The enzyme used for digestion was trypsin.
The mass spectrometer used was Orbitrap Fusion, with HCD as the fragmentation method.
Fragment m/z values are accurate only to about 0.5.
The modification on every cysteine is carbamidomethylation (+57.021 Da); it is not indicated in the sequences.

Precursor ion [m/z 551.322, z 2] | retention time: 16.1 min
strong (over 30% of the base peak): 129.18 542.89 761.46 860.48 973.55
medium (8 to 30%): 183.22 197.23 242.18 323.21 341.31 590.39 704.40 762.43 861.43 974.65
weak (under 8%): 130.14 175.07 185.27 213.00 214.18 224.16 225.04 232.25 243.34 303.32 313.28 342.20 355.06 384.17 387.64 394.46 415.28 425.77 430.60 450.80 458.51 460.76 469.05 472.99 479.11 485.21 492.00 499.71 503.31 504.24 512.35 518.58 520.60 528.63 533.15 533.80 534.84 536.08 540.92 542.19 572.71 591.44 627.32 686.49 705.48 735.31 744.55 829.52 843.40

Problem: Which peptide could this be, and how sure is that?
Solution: KLVGNSSLAGR
ID confidence: 99%

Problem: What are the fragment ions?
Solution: y1 = 175.07, b2-H2O = 224.16, y2 = 232.25, b2 = 242.18, y3 = 303.32, a3 = 313.28, b3-H2O = 323.21, b3 = 341.31, y5 = 503.31, b5 = 512.35, y6 = 590.39, y6 iso1 = 591.44, y7 = 704.40, y7 iso1 = 705.48, y8 = 761.46, y8 iso1 = 762.43, y9 = 860.48, y9 iso1 = 861.43, y10 = 973.55, y10 iso1 = 974.65

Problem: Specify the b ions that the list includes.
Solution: b2, b3 and b5.

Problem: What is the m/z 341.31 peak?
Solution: You are looking at b3 at m/z 341.31, which corresponds to the first 3 residues (KLV), charge 1+.